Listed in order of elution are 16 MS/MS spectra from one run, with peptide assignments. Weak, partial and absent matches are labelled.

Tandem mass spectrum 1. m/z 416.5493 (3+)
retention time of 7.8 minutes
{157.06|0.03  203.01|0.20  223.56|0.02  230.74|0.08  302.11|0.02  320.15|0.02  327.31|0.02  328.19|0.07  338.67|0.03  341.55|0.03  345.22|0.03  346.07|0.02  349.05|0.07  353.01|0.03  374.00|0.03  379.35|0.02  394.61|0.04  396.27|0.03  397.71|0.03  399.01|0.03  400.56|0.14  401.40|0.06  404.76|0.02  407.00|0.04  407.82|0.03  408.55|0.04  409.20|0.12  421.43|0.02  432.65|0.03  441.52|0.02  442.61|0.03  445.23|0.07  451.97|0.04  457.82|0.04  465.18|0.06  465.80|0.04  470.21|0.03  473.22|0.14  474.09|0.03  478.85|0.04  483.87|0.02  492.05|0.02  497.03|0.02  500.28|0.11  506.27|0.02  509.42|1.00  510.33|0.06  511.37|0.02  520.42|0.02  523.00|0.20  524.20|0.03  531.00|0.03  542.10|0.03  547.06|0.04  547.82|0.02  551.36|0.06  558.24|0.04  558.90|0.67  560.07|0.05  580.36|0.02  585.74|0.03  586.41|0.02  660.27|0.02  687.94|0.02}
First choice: MVEEAQKTPSK
Reliability: fairly high, 90%
Could also be: none close
Modifications: none | Error: +2.7 ppm | Bonds covered: 3 of 10
Explained peaks: 509.42: y9^2+ | 558.90: y10^2+ | 409.20: b7^2+ | 500.28: y9-18^2+ | 203.01: a2

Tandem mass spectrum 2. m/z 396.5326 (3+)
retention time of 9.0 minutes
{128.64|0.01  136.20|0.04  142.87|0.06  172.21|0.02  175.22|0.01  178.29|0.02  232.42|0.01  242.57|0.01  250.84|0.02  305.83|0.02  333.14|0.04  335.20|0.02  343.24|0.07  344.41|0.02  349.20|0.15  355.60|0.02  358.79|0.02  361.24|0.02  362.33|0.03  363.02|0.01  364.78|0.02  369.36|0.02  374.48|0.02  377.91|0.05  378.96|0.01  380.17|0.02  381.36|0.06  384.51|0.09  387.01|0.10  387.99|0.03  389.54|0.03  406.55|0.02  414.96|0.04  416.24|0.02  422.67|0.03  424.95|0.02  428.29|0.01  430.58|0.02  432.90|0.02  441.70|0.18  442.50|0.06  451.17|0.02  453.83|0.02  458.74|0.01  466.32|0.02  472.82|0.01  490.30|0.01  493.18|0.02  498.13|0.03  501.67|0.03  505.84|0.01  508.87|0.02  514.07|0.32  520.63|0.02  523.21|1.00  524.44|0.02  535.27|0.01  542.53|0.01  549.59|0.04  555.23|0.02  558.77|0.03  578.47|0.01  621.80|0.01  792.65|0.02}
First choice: AAYSNKGTYGR
Reliability: fairly high, 95%
Could also be: none close
Modifications: none | Error: +2.4 ppm | Bonds covered: 3 of 10
Explained peaks: 441.70: y8^2+ | 523.21: y9^2+ | 349.20: y9^3+ | 558.77: y10^2+ | 136.20: imm. Y

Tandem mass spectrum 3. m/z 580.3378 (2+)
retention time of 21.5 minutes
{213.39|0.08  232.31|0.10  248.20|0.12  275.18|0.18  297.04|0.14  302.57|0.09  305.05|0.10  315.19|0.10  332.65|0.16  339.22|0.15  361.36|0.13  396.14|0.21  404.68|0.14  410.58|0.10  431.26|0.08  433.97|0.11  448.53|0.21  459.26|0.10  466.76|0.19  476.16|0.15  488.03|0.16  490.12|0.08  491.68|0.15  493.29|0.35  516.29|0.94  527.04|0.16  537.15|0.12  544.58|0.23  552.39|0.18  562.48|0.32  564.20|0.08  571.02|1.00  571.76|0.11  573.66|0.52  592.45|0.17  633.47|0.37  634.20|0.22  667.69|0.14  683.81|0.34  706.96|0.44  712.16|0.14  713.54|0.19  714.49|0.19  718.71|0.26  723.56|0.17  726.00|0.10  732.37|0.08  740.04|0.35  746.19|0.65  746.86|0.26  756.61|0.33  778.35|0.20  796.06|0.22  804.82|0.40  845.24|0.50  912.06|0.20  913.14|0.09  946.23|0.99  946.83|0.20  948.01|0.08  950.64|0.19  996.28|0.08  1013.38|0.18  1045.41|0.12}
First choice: NVTVITNVATK
Reliability: high, 99%
Could also be: none close
Modifications: none | Error: +0.2 ppm | Bonds covered: 6 of 10
Explained peaks: 633.47: y6 | 746.19: y7 | 845.24: y8 | 946.23: y9 | 1045.41: y10 | 527.04: b5 | 1013.38: b10 | 297.04: b3-18 | 396.14: b4-18 | 996.28: b10-17 | 571.02: precursor-18^2+

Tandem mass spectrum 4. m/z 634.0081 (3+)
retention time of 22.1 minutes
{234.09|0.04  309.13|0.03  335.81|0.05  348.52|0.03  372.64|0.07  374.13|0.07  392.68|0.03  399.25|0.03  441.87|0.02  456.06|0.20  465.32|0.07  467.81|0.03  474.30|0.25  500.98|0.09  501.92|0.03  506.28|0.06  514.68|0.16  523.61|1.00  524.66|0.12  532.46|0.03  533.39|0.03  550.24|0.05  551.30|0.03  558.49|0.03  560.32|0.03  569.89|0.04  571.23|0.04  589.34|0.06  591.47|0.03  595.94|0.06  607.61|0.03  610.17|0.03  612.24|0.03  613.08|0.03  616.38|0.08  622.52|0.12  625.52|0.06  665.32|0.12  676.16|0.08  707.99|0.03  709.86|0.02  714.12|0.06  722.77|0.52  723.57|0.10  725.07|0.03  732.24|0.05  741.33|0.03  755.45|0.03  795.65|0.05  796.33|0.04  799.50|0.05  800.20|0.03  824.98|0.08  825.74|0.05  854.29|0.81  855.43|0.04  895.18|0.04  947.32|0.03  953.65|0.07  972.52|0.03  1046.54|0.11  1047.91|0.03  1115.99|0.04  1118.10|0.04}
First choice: GGHGKLPHYVPADDPLVK
Reliability: high, 99%
Could also be: none close
Modifications: none | Error: +1.2 ppm | Bonds covered: 7 of 17
Explained peaks: 456.06: y4 | 571.23: y5 | 854.29: y8 | 676.16: y12^2+ | 796.33: y14^2+ | 824.98: y15^2+ | 309.13: b4 | 947.32: b9 | 474.30: b9^2+ | 1046.54: b10 | 523.61: b10^2+ | 665.32: b13^2+ | 722.77: b14^2+ | 234.09: b3-18 | 514.68: b15^3+ or b10-18^2+ | 855.43: y8 13C

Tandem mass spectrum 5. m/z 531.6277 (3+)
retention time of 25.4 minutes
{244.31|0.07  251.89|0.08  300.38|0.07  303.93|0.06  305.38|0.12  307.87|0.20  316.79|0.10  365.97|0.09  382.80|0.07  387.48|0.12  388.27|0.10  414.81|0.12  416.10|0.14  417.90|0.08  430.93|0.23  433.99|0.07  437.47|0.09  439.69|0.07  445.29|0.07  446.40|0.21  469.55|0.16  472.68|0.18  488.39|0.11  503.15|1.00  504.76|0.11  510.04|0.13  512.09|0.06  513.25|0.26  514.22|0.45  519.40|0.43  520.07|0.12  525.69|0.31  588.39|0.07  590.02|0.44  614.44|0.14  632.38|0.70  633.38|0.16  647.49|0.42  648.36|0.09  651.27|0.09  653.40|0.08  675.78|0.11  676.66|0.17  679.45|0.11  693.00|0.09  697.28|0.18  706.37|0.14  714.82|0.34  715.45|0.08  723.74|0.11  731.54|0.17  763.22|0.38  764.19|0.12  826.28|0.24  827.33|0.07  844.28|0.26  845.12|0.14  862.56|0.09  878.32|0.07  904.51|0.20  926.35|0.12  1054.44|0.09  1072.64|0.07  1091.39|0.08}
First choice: EGLDKATFVESIRK
Reliability: high, 99%
Could also be: none close
Modifications: none | Error: +2.7 ppm | Bonds covered: 7 of 13
Explained peaks: 503.15: y4 | 632.38: y5 | 316.79: y5^2+ | 731.54: y6 | 878.32: y7 | 439.69: y7^2+ | 590.02: y10^2+ | 647.49: y11^2+ | 300.38: b3 | 307.87: b6^2+ | 715.45: b7 | 862.56: b8 | 1072.64: b10-18 | 714.82: b13-18^2+ | 614.44: b6 or y5-18 | 633.38: y5 13C

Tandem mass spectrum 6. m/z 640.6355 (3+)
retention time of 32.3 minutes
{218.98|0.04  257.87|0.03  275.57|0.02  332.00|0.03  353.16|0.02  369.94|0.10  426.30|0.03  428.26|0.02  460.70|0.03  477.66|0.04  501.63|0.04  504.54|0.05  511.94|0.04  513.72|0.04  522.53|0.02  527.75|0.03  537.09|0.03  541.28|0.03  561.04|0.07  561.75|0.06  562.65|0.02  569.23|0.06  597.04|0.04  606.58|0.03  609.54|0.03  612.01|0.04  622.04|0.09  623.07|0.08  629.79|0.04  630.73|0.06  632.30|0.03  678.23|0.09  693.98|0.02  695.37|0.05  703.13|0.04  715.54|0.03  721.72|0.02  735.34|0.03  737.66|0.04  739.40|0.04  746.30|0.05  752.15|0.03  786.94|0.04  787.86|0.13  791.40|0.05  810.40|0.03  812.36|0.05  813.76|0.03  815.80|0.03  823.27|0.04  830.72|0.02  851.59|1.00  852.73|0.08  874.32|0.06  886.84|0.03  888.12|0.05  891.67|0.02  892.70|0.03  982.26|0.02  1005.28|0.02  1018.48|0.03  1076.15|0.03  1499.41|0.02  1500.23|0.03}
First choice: FAGAVDTFSVEAM[Oxidation]MKDGK
Reliability: low, 45%
Could also be: FAGAVDTFSVEAMM[Oxidation]KDGK - low, 40%
Positional isomers that this scan does not fully resolve.
Explained peaks for the first candidate: 629.79: y11^2+ | 787.86: y14^2+ | 851.59: y16^2+ | 886.84: y17^2+ | 218.98: b2

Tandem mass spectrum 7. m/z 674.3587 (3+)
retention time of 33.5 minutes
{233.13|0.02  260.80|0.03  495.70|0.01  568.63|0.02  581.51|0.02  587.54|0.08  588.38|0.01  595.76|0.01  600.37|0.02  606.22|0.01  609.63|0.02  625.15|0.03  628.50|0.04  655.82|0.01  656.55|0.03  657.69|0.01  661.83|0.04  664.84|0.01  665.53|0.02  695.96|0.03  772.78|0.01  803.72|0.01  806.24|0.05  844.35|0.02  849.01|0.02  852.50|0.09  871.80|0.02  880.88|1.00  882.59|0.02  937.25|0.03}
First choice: FIGPSSTIIDLM[Oxidation]GNKANAR
Reliability: fairly high, 90%
Could also be: none close
Modifications: oxidation on M12 | Error: +6.5 ppm | Bonds covered: 2 of 18
Explained peaks: 852.50: y16^2+ | 880.88: y17^2+ | 587.54: y17^3+ | 233.13: a2

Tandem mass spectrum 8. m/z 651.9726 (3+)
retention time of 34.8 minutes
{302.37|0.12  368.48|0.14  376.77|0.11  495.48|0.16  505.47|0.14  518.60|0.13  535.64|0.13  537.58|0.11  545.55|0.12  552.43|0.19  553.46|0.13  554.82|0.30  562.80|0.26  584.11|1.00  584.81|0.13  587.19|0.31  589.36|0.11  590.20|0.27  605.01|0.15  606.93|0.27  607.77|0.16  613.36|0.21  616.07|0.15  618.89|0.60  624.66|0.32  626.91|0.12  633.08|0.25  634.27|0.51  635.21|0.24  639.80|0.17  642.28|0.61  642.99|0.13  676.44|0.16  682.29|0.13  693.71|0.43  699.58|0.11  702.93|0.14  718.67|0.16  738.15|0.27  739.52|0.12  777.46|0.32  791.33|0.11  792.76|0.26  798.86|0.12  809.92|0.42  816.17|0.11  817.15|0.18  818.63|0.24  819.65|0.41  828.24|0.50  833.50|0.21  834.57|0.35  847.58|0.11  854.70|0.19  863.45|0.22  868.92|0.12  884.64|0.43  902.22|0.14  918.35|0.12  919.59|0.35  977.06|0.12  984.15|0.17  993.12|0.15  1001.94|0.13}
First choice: EVSASKDEPQWM[Oxidation]LDFR
Reliability: fairly high, 90%
Could also be: none close
Modifications: oxidation on M12 | Error: +1.1 ppm | Bonds covered: 5 of 15
Explained peaks: 554.82: y8^2+ | 819.65: y13^2+ | 863.45: y14^2+ | 702.93: b12^2+ | 817.15: b14^2+

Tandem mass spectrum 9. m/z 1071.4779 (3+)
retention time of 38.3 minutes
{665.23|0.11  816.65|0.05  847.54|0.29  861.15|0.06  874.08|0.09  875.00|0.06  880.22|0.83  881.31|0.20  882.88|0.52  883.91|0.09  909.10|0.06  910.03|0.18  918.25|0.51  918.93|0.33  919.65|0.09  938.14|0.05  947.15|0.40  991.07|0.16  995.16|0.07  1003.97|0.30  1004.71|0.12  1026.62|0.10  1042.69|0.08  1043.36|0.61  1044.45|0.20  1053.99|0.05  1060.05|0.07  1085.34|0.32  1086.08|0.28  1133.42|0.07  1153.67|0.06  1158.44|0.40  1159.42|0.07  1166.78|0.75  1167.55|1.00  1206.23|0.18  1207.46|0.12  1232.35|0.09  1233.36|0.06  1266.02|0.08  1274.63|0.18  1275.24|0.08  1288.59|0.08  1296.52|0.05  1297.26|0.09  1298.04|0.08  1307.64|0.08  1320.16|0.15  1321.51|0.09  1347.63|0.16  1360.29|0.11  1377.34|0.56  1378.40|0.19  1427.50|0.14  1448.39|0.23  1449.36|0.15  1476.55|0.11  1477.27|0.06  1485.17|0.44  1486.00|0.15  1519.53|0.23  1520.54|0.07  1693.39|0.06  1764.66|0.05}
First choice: IAHEVDPENQVGC[Carbamidomethyl]MLAAGNYYPYTC[Carbamidomethyl]DPK
Reliability: high, 99%
Could also be: none close
Modifications: carbamidomethylation on C13 and carbamidomethylation on C25 | Error: +2.2 ppm | Bonds covered: 15 of 27
Explained peaks: 880.22: y7 | 1043.36: y8 | 1206.23: y9 | 1320.16: y10 | 1377.34: y11 | 1448.39: y12 | 1519.53: y13 | 816.65: y14^2+ | 991.07: y17^2+ | 1274.63: y22^2+ | 665.23: b6 | 1133.42: b10 | 1232.35: b11 | 1693.39: b15 | 847.54: b15^2+ | 1764.66: b16 | 882.88: b16^2+ | 918.25: b17^2+ | 947.15: b18^2+ | 1003.97: b19^2+ | 1085.34: b20^2+ | 1166.78: b21^2+ | 1297.26: b23^2+ | 1347.63: b24^2+ | 1427.50: b25^2+ | 1485.17: b26^2+ | 1360.29: y11-17 | 1476.55: b26-17^2+ or b26-18^2+ | 881.31: y7 13C | 1044.45: y8 13C | 1233.36: b11 13C | 1378.40: y11 13C | 1520.54: y13 13C

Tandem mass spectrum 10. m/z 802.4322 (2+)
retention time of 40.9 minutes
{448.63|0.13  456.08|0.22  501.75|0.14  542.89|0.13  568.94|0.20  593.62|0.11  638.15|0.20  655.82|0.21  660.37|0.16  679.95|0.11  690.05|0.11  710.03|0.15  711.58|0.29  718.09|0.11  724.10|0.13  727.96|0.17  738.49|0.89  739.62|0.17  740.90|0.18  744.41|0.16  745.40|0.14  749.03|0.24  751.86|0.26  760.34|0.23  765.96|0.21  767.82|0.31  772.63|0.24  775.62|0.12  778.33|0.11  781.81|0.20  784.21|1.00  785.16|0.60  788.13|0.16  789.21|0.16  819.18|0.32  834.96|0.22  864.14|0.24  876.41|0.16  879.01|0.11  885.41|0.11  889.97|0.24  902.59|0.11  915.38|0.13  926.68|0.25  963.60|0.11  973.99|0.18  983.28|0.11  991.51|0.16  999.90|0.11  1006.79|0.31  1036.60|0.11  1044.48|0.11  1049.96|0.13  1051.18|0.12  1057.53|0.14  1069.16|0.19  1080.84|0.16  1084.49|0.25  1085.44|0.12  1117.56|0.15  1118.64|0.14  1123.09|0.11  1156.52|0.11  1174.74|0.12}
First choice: AMVQIFEGPSGINIK
Reliability: fairly high, 90%
Could also be: none close
Modifications: none | Error: +3.7 ppm | Bonds covered: 4 of 14
Explained peaks: 1174.74: y11 | 819.18: b7 | 876.41: b8 | 1117.56: b11

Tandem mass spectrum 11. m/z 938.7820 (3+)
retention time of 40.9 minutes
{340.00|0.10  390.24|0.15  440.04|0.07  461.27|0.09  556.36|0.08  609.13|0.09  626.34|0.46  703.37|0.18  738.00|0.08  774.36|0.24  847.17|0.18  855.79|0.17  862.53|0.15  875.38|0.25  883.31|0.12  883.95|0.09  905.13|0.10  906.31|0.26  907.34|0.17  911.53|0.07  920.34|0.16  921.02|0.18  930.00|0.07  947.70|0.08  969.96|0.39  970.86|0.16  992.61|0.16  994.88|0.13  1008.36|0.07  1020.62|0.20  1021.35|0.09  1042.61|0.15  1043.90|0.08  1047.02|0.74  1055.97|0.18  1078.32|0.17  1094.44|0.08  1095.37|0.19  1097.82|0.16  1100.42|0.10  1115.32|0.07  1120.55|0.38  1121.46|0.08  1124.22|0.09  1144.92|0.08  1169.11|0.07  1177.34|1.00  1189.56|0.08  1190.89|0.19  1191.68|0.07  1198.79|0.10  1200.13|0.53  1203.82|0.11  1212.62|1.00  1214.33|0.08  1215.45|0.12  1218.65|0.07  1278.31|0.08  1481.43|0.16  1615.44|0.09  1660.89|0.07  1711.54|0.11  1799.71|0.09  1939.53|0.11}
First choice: NLGMPLPENQEEETEEVTAEIAQSR
Reliability: fairly high, 90%
Could also be: none close
Modifications: none | Error: +7.7 ppm | Bonds covered: 10 of 24
Explained peaks: 390.24: y3 | 461.27: y4 | 703.37: y6 | 774.36: y7 | 875.38: y8 | 1095.37: y19^2+ | 1200.13: y21^2+ | 626.34: b6 | 1094.44: b10 | 921.02: b16^2+ | 969.96: b17^2+ | 1021.35: b18^2+ | 1120.55: b20^2+ | 1177.34: b21^2+ | 1212.62: b22^2+ | 556.36: y5-18 | 1215.45: y11-17

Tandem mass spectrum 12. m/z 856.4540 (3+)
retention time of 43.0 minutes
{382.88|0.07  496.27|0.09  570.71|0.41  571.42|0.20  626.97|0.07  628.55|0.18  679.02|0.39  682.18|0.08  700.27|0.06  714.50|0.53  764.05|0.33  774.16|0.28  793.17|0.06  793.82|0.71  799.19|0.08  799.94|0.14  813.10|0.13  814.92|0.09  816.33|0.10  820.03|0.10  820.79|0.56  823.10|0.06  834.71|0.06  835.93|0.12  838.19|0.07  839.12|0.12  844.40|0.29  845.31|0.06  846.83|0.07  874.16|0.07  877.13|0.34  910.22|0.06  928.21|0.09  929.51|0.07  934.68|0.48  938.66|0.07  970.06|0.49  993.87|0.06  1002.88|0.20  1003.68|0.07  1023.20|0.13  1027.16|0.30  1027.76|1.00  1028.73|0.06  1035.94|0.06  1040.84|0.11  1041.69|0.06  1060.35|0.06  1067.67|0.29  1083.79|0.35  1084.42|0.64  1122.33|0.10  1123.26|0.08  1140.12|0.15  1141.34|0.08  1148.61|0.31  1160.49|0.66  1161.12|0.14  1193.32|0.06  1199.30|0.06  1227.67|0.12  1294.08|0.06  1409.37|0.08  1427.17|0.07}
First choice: LGTELDADILVATDPDADRLGAAVR
Reliability: high, 99%
Could also be: none close
Modifications: none | Error: +6.3 ppm | Bonds covered: 11 of 24
Explained peaks: 628.55: y12^2+ | 679.02: y13^2+ | 764.05: y15^2+ | 877.13: y17^2+ | 934.68: y18^2+ | 970.06: y19^2+ | 1027.76: y20^2+ | 1084.42: y21^2+ | 1148.61: y22^2+ | 1199.30: y23^2+ | 799.94: y23^3+ | 1227.67: y24^2+ | 700.27: b7 | 496.27: b5-18 | 846.83: b17-18^2+ | 1067.67: b21-18^2+ | 570.71: y11^2+ or b11^2+ | 714.50: y14^2+ or b14^2+ | 820.79: y16^2+ or b16^2+

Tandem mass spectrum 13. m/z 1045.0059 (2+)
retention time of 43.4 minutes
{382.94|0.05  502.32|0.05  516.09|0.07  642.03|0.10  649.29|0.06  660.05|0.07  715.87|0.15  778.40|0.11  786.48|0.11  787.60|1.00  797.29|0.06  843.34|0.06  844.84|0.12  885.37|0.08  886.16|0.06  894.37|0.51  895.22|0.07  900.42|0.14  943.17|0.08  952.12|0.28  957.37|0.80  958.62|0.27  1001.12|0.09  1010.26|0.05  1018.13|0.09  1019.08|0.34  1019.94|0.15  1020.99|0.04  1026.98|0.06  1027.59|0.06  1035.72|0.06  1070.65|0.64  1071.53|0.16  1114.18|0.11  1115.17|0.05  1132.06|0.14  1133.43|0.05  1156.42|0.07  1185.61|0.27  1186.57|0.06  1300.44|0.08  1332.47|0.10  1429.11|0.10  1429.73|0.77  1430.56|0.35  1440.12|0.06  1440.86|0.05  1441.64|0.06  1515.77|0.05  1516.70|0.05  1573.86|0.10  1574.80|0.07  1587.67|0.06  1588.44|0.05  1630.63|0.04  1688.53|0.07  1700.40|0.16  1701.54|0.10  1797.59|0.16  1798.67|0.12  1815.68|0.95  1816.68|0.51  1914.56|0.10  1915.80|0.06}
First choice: SVDVDGSPFDIGGGHFLDVR
Reliability: high, 99%
Could also be: none close
Modifications: none | Error: +2.9 ppm | Bonds covered: 16 of 19
Explained peaks: 502.32: y4 | 649.29: y5 | 786.48: y6 | 843.34: y7 | 900.42: y8 | 957.37: y9 | 1070.65: y10 | 1185.61: y11 | 1332.47: y12 | 1429.73: y13 | 1573.86: y15 | 787.60: y15^2+ | 1688.53: y16 | 844.84: y16^2+ | 894.37: y17^2+ | 952.12: y18^2+ | 516.09: b5 | 660.05: b7 | 1019.08: b10 | 1587.67: b16 | 1815.68: b18 | 1914.56: b19 | 778.40: y15-18^2+ | 885.37: y17-18^2+ | 382.94: b4-18 | 642.03: b7-18 | 1797.59: b18-18 | 1001.12: b10-18 or y19^2+ | 1019.94: b10 13C | 1071.53: y10 13C | 1186.57: y11 13C | 1430.56: y13 13C | 1574.80: y15 13C | 1798.67: b18-18 13C | 1816.68: b18 13C

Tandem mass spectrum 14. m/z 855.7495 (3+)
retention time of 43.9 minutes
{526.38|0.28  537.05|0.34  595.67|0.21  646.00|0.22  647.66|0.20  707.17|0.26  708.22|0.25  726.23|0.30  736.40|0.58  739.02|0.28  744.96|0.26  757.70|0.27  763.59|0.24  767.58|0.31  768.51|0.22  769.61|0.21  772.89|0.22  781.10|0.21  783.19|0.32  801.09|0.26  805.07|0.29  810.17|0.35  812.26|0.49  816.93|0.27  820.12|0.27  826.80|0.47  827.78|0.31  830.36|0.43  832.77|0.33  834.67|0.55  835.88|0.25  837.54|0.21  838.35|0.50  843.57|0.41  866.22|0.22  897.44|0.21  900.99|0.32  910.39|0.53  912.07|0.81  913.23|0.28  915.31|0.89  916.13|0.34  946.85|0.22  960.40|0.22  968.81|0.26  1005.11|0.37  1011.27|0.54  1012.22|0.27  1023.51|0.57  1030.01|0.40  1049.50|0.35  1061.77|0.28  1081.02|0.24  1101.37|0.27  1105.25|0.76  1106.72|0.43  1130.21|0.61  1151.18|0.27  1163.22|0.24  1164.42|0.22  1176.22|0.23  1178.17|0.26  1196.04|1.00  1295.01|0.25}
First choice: ERQENGIELIASENFVSEDVMR
Reliability: fairly high, 90%
Could also be: none close
Modifications: none | Error: +3.5 ppm | Bonds covered: 5 of 21
Explained peaks: 736.40: y6 | 866.22: b15^2+ | 915.31: b16^2+ | 1023.51: b18^2+ | 1081.02: b19^2+ | 1196.04: b21^2+

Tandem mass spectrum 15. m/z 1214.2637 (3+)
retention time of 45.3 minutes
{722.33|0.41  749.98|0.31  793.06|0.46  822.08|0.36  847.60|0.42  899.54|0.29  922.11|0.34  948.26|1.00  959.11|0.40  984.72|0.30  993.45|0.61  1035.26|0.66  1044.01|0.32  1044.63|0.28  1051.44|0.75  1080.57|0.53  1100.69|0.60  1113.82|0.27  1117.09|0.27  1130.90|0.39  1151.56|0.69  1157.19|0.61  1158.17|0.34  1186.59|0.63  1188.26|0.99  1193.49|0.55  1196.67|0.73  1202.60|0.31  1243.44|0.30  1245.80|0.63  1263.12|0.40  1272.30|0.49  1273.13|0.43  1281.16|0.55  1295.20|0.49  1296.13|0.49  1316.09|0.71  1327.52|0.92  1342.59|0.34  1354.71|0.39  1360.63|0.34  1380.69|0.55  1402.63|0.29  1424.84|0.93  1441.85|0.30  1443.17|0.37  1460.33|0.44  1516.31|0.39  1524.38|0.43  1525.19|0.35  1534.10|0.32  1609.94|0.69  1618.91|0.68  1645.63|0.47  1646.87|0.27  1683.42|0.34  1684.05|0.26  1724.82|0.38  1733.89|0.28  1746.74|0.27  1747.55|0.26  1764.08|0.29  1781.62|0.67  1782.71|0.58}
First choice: YRGTQSTSGLYLNGFTIGSTGVNDASAEAFGLETR
Reliability: high, 99%
Could also be: none close
Modifications: none | Error: +6.9 ppm | Bonds covered: 19 of 34
Explained peaks: 722.33: y6 | 993.45: y9 | 1080.57: y10 | 1151.56: y11 | 1724.82: y17 | 1781.62: y18 | 948.26: y19^2+ | 1100.69: y22^2+ | 1051.44: b10 | 1327.52: b12 | 1441.85: b13 | 749.98: b14^2+ | 1645.63: b15 | 1746.74: b16 | 959.11: b18^2+ | 1130.90: b22^2+ | 1188.26: b23^2+ | 1245.80: b24^2+ | 1281.16: b25^2+ | 1360.63: b27^2+ | 1460.33: b29^2+ | 1534.10: b30^2+ | 1618.91: b32^2+ | 1683.42: b33^2+ | 1733.89: b34^2+ | 1380.69: y13 or y27^2+ | 1747.55: b16 13C | 1782.71: y18 13C

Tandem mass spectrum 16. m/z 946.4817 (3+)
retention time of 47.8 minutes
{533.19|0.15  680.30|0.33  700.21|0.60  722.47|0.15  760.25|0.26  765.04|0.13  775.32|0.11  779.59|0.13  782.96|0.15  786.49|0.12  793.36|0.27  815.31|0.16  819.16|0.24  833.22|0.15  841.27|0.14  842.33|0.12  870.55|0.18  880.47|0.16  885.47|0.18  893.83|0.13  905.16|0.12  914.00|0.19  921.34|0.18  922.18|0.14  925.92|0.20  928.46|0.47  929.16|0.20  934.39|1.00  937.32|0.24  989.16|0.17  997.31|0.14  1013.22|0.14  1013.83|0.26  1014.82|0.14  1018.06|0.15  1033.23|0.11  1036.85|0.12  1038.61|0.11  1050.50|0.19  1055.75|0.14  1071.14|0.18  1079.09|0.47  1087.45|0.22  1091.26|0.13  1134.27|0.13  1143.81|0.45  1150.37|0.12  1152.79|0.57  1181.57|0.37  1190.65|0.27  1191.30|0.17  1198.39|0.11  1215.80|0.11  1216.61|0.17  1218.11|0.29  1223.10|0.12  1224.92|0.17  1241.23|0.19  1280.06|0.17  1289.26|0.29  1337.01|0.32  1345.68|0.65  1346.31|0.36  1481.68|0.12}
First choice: DGFGIKPLYYTTNTTDGSLLFGSEIK
Reliability: fairly high, 90%
Could also be: none close
Modifications: none | Error: +2.2 ppm | Bonds covered: 9 of 25
Explained peaks: 533.19: y5 | 680.30: y6 | 793.36: y7 | 1050.50: y10 | 1481.68: y14 | 786.49: b14^2+ | 1152.79: b21^2+ | 1181.57: b22^2+ | 1224.92: b23^2+ | 1346.31: b25^2+ | 775.32: y7-18 | 885.47: b16-18^2+ | 914.00: b17-18^2+ | 1337.01: b25-18^2+

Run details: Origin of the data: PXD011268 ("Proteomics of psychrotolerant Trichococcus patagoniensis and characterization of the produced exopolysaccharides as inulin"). The origin of the sample is Trichococcus patagoniensis. The study examines cold adaptation in the psychrotolerant bacterium Trichococcus patagoniensis, which grows best at 30 °C but can grow below 0 °C and produces exopolysaccharide in the cold. Proteomes of cells grown at 0 °C and 30 °C were compared in quadruplicate cultures. Each sample was split into 4 gel slices, and the exopolysaccharide was characterised. Sample details: strain: DSM 18806T; material: cells; treatment: growth at 30 °C; extract: French press lysate, in-gel tryptic digest; fraction: gel slice b. Enzymatic digestion was performed using trypsin. Spectra were recorded on LTQ Orbitrap using CID fragmentation. Expect fragment mass errors of up to 0.5 m/z.